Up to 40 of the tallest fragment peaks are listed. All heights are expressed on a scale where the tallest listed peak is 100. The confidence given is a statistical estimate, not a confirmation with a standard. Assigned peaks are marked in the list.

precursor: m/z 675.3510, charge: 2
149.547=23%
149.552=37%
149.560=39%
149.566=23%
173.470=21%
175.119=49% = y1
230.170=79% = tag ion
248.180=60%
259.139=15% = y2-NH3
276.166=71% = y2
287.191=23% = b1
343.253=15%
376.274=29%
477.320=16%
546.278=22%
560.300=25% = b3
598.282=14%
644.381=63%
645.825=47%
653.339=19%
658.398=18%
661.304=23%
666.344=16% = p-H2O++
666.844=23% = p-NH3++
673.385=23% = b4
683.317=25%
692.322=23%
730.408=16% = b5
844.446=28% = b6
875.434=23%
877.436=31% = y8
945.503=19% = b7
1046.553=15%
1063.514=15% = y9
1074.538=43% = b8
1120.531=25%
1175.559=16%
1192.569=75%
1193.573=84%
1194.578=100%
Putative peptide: [TMT6plex]-GWSLGNTETR
Confidence in the match: 99%
Modifications: a TMT 6/10/11-plex tag on the N-terminus
Calculated mass: 1348.6938 Da
Cleavages seen: 9 of 9
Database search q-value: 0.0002
Taxon: Chaetomium thermophilum
Observed mass: 1348.687 Da
Residues whose order the peaks leave open: none

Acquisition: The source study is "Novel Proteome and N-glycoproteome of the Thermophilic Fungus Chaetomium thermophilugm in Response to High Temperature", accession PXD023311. Taxon: Thermochaetoides thermophila. Sample details: strain: CGMCC 3.17990; material: mycelium; medium: CCM medium; time: 3 days growth; temperature: 30, 50 and 55 °C mixed in one TMT set; fraction: 9. Peptides were produced with trypsin as the protease. Recorded with HCD fragmentation (instrument: Q Exactive Plus).